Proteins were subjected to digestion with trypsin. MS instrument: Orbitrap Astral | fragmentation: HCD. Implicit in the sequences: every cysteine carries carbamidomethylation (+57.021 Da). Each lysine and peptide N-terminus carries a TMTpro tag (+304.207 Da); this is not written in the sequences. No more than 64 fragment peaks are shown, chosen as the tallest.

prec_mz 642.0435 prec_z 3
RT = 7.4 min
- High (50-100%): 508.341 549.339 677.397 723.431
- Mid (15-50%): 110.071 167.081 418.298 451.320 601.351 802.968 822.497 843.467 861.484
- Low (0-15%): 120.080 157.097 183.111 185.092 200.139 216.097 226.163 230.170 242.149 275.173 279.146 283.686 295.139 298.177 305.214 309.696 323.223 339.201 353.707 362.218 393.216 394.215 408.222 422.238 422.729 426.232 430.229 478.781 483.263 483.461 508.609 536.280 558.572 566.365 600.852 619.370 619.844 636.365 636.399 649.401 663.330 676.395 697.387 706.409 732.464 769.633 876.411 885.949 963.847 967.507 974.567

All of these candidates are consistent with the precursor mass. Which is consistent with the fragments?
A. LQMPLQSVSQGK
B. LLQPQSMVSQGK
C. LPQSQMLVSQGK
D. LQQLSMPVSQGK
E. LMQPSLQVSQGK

E

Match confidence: 99%
Annotation: int PS-CO = 157.10 | int PS-H2O = 167.08 | int PS = 185.09 | int SQ = 216.10 | y(1)++ = 226.16 | int LQ = 242.15 | int PSL = 298.18 | whole tag = 305.21 | y(4)-NH3++ = 353.71 | y(4)++ = 362.22 | b(1)+ = 418.30 | int QPSL = 426.23 | y(1)+ = 451.32 | y(2)+ = 508.34 | b(2)+ = 549.34 | y(3)-NH3+ = 619.37 | precursor-NH3+++ = 636.37 | y(3)+ = 636.40 | a(3)+ = 649.40 | b(3)+ = 677.40 | y(4)-NH3+ = 706.41 | y(4)+ = 723.43 | y(5)+ = 822.50 | b(5)-H2O+ = 843.47 | b(5)+ = 861.48 | b(6)+ = 974.57